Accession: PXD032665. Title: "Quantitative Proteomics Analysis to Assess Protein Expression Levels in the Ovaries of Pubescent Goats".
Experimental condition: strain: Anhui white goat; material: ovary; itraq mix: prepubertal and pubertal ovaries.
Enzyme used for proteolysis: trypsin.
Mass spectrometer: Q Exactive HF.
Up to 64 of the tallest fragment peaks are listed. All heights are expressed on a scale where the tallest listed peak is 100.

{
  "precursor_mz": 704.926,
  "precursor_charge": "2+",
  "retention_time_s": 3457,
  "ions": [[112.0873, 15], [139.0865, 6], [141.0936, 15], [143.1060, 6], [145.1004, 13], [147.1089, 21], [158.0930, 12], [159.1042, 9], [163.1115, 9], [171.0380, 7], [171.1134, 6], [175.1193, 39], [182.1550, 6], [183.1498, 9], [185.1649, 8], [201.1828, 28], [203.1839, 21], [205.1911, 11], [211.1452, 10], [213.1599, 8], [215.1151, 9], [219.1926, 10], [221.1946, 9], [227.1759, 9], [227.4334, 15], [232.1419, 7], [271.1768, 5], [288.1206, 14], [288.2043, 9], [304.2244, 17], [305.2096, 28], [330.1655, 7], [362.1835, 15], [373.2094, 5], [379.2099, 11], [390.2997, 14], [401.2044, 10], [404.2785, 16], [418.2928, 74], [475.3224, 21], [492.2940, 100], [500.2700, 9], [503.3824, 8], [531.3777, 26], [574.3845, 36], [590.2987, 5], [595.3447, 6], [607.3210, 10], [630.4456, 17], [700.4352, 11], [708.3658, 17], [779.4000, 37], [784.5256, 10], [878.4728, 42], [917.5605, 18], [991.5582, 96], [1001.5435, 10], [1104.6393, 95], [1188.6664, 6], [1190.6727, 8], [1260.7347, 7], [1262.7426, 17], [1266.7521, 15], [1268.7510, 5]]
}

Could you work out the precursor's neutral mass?
By the relation M = (m/z − 1.00728) × 2, M is 1407.837 Da.

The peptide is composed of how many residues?
Residues: 10.

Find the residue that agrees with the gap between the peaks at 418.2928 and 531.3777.
A residue mass of 113.0841, that of leucine or isoleucine (L/I), matches the observed gap of 113.0849.

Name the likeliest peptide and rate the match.
[+304.2054]-ILVATN[+0.9840]LFGR (0.99)

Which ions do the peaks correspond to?
175.12 y_1 | 232.14 y_2 | 379.21 y_3 | 492.29 y_4 | 607.32 y_5 | 708.37 y_6 | 779.40 y_7 | 878.47 y_8 | 991.56 y_9 | 418.29 b_1 | 531.38 b_2 | 630.45 b_3 | 917.56 b_6 | 158.09 y_1-NH3 | 215.12 y_2-NH3 | 362.18 y_3-NH3 | 590.30 y_5-NH3 | 784.53 b_5-H2O | 390.30 a_1 | 503.38 a_2 | 171.11 internal-VA | 185.16 internal-LV-CO | 213.16 internal-LV | 288.12 internal-ATN[+0.9840] | 330.17 internal-TN[+0.9840]L | 401.20 internal-ATN[+0.9840]L | 112.09 Imm-R-NH3